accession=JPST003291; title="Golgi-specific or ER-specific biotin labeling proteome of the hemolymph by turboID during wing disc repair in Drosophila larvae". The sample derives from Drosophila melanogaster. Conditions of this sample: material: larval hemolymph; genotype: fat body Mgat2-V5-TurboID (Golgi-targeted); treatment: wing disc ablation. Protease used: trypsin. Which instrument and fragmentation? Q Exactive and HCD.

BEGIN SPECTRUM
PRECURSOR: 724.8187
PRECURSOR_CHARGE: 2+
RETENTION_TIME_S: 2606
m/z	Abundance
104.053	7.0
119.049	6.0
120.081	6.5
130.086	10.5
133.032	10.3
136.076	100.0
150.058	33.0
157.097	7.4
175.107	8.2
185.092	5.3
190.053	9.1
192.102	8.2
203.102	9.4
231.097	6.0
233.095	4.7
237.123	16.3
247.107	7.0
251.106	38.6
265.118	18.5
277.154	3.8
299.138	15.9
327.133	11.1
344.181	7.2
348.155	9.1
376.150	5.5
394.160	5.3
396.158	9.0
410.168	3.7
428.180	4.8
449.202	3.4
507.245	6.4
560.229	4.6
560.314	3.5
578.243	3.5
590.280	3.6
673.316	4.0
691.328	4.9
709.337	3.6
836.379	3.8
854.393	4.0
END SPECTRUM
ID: TTYTELYYYTM (0.90)
Chemical formula: C68H93N11O22S
Error: +0.8 ppm
Intensity explained: 82%
Neutral mass: 1447.623 Da
Explained peaks: 150.058 y1, 251.106 y2, 203.102 b2, 709.337 b6, 233.095 y2-H2O, 396.158 y3-H2O, 185.092 b2-H2O, 348.155 b3-H2O, 449.202 b4-H2O, 578.243 b5-H2O, 691.328 b6-H2O, 854.393 b7-H2O, 175.107 a2, 231.097 int TE, 237.123 int TY-CO, 247.107 int TY-H2O, 265.118 int TY, 277.154 int LY, 299.138 int YY-CO, 327.133 int YY, 344.181 int TEL, 376.150 int YTE-H2O, 394.160 int YTE, 410.168 int YYT-H2O, 428.180 int YYT, 507.245 int YTEL, 104.053 M immonium, 136.076 Y immonium